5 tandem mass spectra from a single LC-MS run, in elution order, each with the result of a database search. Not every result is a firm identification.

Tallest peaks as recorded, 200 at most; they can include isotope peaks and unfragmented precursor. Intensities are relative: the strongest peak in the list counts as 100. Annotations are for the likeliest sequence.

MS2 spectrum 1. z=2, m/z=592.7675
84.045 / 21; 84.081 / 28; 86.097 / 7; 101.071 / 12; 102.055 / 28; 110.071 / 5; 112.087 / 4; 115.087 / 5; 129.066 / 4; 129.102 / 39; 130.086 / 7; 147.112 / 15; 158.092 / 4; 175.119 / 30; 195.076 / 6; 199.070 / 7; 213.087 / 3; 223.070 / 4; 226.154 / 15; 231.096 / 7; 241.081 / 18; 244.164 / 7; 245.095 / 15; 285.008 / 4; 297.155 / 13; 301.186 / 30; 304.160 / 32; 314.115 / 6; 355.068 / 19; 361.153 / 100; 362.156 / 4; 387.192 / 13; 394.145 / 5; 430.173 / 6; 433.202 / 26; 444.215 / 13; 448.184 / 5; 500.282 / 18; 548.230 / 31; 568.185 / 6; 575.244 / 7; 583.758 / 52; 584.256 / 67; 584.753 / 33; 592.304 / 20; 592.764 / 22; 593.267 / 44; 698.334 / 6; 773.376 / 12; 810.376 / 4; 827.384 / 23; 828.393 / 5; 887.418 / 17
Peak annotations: none made
Suggested sequence: no reliable match

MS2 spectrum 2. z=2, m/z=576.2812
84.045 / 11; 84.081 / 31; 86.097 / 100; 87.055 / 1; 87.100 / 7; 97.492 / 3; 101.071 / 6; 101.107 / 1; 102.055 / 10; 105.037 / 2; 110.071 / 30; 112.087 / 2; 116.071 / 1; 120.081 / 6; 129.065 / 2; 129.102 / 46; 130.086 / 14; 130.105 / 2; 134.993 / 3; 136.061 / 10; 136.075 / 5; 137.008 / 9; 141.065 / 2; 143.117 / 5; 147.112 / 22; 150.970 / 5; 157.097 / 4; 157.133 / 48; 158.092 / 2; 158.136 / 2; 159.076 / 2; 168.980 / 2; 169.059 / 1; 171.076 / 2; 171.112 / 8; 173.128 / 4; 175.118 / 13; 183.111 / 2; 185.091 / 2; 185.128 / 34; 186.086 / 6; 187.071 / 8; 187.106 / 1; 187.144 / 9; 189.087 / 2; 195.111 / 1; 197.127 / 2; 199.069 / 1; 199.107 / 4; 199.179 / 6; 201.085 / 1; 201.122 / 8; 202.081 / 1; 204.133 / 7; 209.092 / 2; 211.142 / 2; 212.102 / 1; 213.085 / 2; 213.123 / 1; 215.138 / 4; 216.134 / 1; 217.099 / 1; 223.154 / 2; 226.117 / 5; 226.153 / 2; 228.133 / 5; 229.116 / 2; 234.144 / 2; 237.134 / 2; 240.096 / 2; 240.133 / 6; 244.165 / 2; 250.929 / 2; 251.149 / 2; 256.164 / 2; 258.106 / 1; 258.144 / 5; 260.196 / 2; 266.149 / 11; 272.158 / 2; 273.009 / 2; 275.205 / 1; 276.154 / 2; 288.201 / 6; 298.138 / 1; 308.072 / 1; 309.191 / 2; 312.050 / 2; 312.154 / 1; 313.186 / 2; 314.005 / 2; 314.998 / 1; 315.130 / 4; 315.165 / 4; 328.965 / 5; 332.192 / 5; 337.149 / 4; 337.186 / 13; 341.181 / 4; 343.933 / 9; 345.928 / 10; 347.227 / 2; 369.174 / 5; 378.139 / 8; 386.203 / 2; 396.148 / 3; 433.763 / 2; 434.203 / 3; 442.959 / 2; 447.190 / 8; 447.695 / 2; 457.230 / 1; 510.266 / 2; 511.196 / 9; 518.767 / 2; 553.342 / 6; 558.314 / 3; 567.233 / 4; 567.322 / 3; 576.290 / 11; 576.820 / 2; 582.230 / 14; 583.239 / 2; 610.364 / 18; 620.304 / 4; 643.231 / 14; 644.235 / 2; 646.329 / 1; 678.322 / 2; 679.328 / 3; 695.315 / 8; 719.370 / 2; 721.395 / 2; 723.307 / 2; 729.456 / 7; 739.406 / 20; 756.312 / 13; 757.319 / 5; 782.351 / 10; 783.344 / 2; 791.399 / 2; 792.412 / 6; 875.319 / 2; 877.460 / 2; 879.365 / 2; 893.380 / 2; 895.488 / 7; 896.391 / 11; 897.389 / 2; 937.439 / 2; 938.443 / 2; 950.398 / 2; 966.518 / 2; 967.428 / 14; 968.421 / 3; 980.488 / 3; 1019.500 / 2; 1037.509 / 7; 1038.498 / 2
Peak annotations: none made
Suggested sequence: unidentified

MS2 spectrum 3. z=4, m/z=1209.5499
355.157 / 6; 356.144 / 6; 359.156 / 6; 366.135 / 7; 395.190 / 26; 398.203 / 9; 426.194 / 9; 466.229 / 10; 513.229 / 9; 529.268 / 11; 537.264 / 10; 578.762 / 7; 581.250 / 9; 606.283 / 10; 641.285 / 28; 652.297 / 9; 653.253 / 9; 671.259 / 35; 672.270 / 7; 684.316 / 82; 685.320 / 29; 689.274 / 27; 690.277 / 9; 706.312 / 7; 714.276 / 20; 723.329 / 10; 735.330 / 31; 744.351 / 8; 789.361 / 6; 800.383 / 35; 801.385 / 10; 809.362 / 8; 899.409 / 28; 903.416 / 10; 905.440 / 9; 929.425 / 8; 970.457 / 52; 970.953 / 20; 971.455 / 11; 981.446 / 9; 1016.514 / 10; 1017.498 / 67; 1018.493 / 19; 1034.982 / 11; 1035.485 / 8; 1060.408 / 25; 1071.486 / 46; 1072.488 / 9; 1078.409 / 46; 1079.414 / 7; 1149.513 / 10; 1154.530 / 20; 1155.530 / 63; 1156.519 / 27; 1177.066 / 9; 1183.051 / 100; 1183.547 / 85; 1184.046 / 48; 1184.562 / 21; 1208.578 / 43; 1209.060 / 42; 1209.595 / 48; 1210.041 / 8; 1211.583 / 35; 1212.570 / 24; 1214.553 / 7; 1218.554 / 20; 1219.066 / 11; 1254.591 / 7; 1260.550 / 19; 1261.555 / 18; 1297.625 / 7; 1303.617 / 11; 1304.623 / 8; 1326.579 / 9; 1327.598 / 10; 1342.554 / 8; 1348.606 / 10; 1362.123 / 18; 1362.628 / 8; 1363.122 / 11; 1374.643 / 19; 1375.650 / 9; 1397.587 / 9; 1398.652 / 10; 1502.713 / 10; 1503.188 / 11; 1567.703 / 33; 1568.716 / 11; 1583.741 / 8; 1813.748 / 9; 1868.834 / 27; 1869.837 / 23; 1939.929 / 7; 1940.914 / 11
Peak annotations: none made
Suggested sequence: no reliable match

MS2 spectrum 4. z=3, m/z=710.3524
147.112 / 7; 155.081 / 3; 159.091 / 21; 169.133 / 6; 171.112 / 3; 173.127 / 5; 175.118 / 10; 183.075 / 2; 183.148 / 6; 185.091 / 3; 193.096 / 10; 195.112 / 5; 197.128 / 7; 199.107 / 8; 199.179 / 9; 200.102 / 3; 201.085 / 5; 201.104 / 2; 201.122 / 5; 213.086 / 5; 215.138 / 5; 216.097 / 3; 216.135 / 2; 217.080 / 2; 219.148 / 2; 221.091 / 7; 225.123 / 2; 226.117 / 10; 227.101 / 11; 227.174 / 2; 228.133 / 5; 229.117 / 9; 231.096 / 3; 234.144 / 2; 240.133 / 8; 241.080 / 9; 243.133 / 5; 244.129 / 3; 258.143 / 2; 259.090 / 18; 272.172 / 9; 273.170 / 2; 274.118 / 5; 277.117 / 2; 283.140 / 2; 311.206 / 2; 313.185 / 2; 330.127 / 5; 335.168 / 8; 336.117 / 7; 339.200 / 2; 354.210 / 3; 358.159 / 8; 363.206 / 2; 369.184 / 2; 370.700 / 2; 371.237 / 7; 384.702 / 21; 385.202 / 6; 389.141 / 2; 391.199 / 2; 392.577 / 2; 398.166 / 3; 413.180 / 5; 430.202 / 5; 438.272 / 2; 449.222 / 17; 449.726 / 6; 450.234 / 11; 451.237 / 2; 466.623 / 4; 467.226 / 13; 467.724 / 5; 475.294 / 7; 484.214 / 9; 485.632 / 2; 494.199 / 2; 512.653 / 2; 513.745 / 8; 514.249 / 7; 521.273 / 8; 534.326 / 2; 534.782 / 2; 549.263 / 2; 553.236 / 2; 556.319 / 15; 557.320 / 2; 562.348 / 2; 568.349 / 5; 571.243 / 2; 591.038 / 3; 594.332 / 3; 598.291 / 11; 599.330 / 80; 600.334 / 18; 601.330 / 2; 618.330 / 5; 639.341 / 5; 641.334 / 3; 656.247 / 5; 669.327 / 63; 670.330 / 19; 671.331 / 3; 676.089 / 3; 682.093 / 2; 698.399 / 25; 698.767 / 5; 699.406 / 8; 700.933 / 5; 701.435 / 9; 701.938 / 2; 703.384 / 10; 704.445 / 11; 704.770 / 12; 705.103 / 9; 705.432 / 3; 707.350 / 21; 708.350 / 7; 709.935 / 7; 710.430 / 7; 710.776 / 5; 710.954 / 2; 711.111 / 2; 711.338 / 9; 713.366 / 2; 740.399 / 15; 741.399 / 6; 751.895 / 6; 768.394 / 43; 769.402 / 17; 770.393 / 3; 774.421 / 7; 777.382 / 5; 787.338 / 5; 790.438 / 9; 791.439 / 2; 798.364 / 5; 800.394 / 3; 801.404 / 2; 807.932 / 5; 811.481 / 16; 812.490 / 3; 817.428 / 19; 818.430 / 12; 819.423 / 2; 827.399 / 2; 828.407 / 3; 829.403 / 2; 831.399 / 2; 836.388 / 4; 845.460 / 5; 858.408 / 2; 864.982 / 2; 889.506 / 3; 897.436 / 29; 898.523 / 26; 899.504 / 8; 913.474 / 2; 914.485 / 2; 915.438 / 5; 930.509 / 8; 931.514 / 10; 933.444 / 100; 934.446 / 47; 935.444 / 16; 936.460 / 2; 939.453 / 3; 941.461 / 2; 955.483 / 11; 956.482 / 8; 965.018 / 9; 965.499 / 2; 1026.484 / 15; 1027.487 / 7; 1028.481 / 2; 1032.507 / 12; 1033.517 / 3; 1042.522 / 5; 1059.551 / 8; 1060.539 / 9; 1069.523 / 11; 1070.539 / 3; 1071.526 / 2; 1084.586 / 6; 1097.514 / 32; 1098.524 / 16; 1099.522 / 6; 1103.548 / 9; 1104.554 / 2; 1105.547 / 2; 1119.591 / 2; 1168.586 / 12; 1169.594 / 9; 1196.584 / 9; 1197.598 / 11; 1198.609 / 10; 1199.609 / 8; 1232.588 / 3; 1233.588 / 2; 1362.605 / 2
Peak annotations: none made
Suggested sequence: no confident match

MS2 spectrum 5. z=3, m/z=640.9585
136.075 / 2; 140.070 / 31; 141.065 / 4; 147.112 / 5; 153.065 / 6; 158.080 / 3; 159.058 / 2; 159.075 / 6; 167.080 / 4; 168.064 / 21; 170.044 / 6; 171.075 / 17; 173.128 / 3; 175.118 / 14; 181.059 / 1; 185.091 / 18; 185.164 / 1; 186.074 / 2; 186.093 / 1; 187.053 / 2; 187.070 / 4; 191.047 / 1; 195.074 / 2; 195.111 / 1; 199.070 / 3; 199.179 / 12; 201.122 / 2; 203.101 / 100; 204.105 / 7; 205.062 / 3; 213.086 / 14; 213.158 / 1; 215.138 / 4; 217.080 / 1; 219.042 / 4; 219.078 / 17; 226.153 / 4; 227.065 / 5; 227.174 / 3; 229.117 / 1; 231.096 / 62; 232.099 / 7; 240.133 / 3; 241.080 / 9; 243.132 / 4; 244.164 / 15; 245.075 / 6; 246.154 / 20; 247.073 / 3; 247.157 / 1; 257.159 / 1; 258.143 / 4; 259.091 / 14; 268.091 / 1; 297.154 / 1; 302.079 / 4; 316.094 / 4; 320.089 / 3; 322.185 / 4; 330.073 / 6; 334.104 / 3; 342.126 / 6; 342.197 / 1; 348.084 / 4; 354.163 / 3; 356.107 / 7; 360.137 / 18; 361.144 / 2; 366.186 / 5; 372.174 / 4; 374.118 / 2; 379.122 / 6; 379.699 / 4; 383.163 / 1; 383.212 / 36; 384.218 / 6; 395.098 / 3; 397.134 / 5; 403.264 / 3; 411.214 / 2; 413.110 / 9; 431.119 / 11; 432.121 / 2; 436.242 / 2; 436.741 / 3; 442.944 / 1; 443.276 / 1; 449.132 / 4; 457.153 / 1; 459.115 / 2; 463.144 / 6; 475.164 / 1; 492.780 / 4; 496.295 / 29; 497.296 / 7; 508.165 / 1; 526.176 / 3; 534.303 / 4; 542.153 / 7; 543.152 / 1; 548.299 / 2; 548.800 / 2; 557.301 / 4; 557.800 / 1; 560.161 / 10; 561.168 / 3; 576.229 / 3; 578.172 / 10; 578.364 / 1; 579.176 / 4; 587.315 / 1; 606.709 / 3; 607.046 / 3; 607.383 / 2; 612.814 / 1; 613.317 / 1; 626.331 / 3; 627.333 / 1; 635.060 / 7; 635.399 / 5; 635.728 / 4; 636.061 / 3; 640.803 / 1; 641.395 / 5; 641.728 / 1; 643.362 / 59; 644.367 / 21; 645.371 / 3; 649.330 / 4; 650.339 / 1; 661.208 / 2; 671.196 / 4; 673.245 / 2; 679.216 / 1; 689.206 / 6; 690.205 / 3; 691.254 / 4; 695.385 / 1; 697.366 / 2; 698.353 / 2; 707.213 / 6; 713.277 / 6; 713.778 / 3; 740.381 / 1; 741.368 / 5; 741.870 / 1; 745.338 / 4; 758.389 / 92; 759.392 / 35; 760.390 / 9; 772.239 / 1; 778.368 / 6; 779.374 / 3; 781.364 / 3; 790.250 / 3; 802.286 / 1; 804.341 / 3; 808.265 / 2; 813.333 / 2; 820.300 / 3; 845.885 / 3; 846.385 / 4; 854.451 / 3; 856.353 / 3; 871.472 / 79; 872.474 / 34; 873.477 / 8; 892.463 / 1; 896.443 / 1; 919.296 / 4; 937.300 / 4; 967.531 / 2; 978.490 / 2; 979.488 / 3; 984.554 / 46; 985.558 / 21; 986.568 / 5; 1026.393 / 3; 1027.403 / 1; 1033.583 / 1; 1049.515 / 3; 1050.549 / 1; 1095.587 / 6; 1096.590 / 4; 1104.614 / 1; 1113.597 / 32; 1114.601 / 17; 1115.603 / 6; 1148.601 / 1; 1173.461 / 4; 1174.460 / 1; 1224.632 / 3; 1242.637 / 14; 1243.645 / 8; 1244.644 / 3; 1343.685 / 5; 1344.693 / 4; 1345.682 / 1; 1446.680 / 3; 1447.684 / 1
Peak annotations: none made
Suggested sequence: none found
Some peaks fit a peptide that may have been co-isolated: DMQGTEEEKAPPALFGHTLVASLEDMKQK (5+, m/z 640.92): y1 147.112, b2 247.073, y3 403.264, y4 534.303, y5 649.330, y8 978.490, y10 1148.601

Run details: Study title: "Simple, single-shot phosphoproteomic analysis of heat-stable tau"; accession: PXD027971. Species listed for the study: Macaca mulatta and Rattus norvegicus. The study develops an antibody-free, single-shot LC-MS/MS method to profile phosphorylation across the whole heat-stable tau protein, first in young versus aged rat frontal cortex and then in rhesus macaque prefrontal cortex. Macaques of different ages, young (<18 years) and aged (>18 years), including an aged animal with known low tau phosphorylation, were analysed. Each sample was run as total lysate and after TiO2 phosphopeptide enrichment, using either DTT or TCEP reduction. Sample details: material: dorsolateral prefrontal cortex; time: 28.6 years of age; age group: aged; extract: heat-stable fraction, total lysate (unenriched). Digestion: trypsin. The instrument in this experiment was Q Exactive.